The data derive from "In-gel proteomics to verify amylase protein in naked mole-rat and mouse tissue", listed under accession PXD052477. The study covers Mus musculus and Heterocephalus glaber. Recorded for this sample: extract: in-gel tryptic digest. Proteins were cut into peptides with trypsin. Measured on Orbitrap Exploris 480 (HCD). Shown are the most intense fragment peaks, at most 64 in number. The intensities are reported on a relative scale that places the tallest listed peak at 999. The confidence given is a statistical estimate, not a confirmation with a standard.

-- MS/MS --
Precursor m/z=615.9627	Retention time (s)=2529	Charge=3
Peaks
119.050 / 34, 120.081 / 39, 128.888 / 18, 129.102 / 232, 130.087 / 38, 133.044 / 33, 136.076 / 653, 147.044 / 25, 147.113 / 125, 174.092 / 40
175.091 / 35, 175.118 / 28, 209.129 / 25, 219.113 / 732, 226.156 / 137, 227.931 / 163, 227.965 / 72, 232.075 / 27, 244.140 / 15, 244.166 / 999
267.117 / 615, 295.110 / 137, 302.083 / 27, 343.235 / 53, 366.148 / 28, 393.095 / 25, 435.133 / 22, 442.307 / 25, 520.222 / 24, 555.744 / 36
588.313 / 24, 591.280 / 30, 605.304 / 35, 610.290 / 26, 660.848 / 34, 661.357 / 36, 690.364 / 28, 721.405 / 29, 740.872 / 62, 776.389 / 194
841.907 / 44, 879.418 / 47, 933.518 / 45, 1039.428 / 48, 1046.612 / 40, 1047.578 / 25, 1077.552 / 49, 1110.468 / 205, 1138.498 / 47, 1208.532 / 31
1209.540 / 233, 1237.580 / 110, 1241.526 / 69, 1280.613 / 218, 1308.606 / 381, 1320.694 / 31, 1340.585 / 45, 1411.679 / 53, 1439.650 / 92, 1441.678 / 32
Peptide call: none found
Observed mass: 1844.866 Da